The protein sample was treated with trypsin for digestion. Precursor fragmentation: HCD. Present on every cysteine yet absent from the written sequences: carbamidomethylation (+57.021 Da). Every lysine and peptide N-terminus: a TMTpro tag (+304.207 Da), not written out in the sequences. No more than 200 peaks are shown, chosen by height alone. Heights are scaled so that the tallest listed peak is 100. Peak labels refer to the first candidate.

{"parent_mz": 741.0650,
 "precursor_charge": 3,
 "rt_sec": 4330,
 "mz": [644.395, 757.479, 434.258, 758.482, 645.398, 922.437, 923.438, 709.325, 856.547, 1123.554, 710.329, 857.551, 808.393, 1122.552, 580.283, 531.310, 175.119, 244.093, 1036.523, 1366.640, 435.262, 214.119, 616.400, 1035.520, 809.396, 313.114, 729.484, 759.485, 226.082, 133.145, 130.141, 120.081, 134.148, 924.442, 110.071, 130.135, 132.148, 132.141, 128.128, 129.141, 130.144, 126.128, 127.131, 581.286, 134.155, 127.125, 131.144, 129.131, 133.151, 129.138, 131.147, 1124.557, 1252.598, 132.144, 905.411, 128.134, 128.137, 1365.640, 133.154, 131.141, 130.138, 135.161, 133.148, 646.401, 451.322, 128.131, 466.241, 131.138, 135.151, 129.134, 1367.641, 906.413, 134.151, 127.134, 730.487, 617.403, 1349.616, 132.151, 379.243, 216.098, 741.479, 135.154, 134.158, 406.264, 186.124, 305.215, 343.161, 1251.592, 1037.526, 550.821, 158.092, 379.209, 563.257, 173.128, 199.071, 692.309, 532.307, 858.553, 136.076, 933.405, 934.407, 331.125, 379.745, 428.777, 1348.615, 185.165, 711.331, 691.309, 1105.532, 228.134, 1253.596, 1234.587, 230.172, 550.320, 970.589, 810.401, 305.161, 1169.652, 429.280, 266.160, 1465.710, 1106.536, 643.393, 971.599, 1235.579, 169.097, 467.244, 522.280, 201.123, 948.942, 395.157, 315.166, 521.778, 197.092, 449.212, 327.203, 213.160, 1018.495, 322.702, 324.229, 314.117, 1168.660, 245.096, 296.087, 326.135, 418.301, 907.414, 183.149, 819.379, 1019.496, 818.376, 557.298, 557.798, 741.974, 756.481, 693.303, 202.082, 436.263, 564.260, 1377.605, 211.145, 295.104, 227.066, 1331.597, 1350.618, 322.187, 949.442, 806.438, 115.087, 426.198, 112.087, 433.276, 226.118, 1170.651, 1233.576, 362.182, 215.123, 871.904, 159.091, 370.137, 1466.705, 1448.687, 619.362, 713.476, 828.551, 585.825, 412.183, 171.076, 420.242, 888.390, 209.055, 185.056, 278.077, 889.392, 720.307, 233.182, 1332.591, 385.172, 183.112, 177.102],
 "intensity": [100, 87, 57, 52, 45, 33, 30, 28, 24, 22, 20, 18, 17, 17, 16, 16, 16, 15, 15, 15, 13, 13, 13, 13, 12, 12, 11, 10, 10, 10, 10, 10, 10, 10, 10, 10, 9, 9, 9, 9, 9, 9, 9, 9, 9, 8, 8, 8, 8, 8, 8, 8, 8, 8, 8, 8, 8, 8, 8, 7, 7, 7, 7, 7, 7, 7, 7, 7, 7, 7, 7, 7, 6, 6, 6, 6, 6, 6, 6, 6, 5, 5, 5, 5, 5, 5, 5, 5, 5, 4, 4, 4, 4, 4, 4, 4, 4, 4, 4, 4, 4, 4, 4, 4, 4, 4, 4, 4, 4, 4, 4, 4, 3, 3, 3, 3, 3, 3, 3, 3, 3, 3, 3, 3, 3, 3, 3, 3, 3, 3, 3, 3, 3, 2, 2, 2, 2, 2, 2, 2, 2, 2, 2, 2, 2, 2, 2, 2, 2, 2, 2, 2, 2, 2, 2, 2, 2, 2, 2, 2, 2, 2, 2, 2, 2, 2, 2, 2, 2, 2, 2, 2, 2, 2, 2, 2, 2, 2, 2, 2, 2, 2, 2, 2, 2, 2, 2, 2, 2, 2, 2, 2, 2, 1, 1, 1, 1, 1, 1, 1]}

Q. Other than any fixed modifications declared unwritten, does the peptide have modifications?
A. No, nothing to report.

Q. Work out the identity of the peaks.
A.
  175.12 y1
  322.19 y2
  379.21 y3
  466.24 y4
  580.28 y5
  709.33 y6
  808.39 y7
  922.44 y8
  1035.52 y9
  1122.55 y10
  1251.59 y11
  1365.64 y12
  434.26 b1
  531.31 b2
  644.40 b3
  757.48 b4
  856.55 b5
  970.59 b6
  158.09 y1-17
  305.16 y2-17
  362.18 y3-17
  449.21 y4-17
  563.26 y5-17
  691.31 y6-18
  905.41 y8-17
  1018.50 y9-17
  1105.53 y10-17
  1233.58 y11-18
  1348.62 y12-17
  1168.66 b8-18
  406.26 a1
  616.40 a3
  729.48 a4
  828.55 a5
  173.13 int SL-28
  183.11 int SL-18
  183.15 int PL-28
  185.17 int LV-28
  186.12 int VN-28
  201.12 int SL
  202.08 int NS
  211.15 int PL
  213.16 int LV
  214.12 int VN
  216.10 int NE-28
  226.08 int NE-18
  228.13 int LN
  244.09 int NE
  313.11 int NES-18
  315.17 int SLN
  324.23 int PLL
  327.20 int LVN
  331.13 int NES
  343.16 int VNE
  112.09 immonium R-17
  120.08 immonium F
  305.22 intact tag
  126.13 tag reporter
  127.13 tag reporter
  127.13 tag reporter
  127.13 tag reporter
  128.13 tag reporter
  128.13 tag reporter
  128.13 tag reporter
  128.14 tag reporter
  129.13 tag reporter
  129.13 tag reporter
  129.14 tag reporter
  129.14 tag reporter
  130.14 tag reporter
  130.14 tag reporter
  130.14 tag reporter
  130.14 tag reporter
  131.14 tag reporter
  131.14 tag reporter
  131.14 tag reporter
  131.15 tag reporter
  132.14 tag reporter
  132.14 tag reporter
  132.15 tag reporter
  132.15 tag reporter
  133.15 tag reporter
  133.15 tag reporter
  133.15 tag reporter
  133.15 tag reporter
  134.15 tag reporter
  134.15 tag reporter
  134.16 tag reporter
  134.16 tag reporter
  135.15 tag reporter
  135.15 tag reporter
  135.16 tag reporter
  215.12 int VN iso1
  245.10 int NE iso1
  314.12 int NES-18 iso1
  435.26 b1 iso1
  436.26 b1 iso2
  467.24 y4 iso1
  564.26 y5-17 iso1
  581.29 y5 iso1
  617.40 a3 iso1
  645.40 b3 iso1
  646.40 b3 iso2
  710.33 y6 iso1
  711.33 y6 iso2
  730.49 a4 iso1
  758.48 b4 iso1
  759.49 b4 iso2
  809.40 y7 iso1
  810.40 y7 iso2
  857.55 b5 iso1
  858.55 b5 iso2
  906.41 y8-17 iso1
  907.41 y8-17 iso2
  923.44 y8 iso1
  924.44 y8 iso2
  971.60 b6 iso1
  1019.50 y9-17 iso1
  1036.52 y9 iso1
  1037.53 y9 iso2
  1106.54 y10-17 iso1
  1123.55 y10 iso1
  1124.56 y10 iso2
  1349.62 y12-17 iso1
  1350.62 y12-17 iso2

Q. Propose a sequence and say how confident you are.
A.
- EPLLVNESLNVENSGFR (near certain, 99%)

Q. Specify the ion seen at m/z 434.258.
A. The identity of the m/z 434.258 peak is b1: the first residue (E), charge 1+.

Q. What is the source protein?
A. Biorientation of chromosomes in cell division protein 1-like 1 (BOD1L1, Q8NFC6), residues 2707 to 2723.

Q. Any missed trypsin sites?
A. None.